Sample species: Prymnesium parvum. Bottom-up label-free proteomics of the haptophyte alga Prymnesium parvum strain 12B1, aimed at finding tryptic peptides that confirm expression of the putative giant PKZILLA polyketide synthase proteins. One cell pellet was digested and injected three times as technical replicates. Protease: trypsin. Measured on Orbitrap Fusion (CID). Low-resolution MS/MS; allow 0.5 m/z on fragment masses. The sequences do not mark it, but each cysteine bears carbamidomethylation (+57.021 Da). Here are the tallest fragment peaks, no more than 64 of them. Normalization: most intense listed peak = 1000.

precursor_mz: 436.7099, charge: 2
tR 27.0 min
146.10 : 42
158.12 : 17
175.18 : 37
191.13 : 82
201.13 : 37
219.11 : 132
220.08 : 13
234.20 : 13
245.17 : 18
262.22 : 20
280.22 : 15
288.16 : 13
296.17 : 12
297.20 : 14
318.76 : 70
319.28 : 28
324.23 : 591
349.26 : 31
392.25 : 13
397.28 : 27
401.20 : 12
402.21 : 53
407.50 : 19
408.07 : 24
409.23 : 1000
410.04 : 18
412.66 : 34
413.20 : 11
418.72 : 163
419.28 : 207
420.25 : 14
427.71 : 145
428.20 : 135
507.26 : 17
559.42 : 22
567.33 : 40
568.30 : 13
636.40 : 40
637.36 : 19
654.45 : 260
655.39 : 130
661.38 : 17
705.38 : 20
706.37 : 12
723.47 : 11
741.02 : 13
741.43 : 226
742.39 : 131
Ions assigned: 397.28 -> y(3) +YSK; 567.33 -> y(5) +GL; 654.45 -> y(6) +S; 741.43 -> y(7) +S; 219.11 -> b(2) +MS; 636.40 -> y(6)-H2O; 318.76 -> y(6)-H2O^2+; 201.13 -> b(2)-H2O; 191.13 -> a(2); 427.71 -> precursor-H2O^2+; 568.30 -> y(5) 13C; 655.39 -> y(6) 13C; 742.39 -> y(7) 13C
Proposed peptide: MSSGLYSK, probability 0.95
Elemental formula: C37H61N9O13S
Monoisotopic mass: 871.4110 Da
Share of listed intensity explained: 33%
Cleavages seen: 4 of 7
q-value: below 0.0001
Organism: Prymnesium parvum
Neutral mass: 871.405 Da